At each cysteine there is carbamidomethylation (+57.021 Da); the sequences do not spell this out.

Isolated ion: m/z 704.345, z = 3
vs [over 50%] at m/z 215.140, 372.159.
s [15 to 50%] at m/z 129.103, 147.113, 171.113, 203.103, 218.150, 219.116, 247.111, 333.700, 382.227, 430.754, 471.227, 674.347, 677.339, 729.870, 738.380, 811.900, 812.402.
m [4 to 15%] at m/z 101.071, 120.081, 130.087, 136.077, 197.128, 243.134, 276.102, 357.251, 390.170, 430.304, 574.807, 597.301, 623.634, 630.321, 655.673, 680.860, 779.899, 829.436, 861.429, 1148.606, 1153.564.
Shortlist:
* EIM[+15.9949]VM[+15.9949]QAQSCDLKDLVAK, 99%
PTMs: oxidation on M3 and oxidation on M5 | Formula: C87H151N23O31S3 | Share of listed intensity explained: 75% | Bonds covered: 9 of 17
Identified fragments:
imm. Q 101.071
y_1-H2O 129.103
y_1-NH3 130.087
y_1 147.113
int(VA) 171.113
a_2 215.140
y_2 218.150
int(M[+15.9949]V-CO) 219.116
b_2 243.134
int(M[+15.9949]V) 247.111
int(M[+15.9949]Q) 276.102
b_3-H2O 372.159
b_3 390.170
y_4 430.304
b_4-H2O 471.227
y_10++ 574.807
y_16+++ 623.634
y_11-NH3++ 630.321
y_12++ 674.347
y_13-NH3++ 729.870
y_13++ 738.380
y_14-CH4SO++ 779.899
y_14++ 811.900
y_14++ isotope 812.402
y_15-CH4SO++ 829.436
y_15++ 861.429
y_10 1148.606

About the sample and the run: Source organism: Marchantia polymorpha. Digested with trypsin. Data were collected with HCD fragmentation on Q Exactive.